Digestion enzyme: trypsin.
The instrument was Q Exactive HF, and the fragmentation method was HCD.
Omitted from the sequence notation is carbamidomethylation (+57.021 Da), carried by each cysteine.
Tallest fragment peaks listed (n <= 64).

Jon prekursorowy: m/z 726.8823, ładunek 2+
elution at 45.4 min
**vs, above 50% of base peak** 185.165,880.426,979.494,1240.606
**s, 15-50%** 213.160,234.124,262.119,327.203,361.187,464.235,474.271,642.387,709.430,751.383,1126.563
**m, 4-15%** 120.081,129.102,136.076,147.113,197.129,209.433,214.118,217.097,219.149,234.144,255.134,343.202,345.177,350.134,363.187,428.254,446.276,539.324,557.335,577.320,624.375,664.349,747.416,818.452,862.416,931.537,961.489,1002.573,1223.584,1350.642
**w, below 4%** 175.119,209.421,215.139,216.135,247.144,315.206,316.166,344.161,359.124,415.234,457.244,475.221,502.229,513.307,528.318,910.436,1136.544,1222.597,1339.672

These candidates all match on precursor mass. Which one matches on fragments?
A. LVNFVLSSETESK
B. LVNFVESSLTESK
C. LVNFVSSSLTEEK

Selected: B, LVNFVESSLTESK. Matched b and y fragment ions: 12 for A, 15 for B and 10 for C.

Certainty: confident
Assignments: 147.113 y1 | 234.144 y2 | 363.187 y3 | 464.235 y4 | 577.320 y5 | 664.349 y6 | 751.383 y7 | 880.426 y8 | 979.494 y9 | 1126.563 y10 | 1240.606 y11 | 1339.672 y12 | 213.160 b2 | 327.203 b3 | 474.271 b4 | 129.102 y1-H2O | 216.135 y2-H2O | 345.177 y3-H2O | 862.416 y8-H2O | 961.489 y9-H2O | 1222.597 y11-H2O | 1223.584 y11-NH3 | 457.244 b4-NH3 | 185.165 a2 | 446.276 a4 | 197.129 int(LT-H2O) | 214.118 int(VN) | 215.139 int(LT) | 219.149 int(FV-CO) | 234.124 int(NF-CO) | 247.144 int(FV) | 262.119 int(NF) | 361.187 int(VNF) | 120.081 imm F
Likely interfering peptide: EGYVAIAPAIYQR [z=2] - 175.119 y1 | 350.134 b3 | 747.416 y6 | 818.452 y7 | 931.537 y8 | 1002.573 y9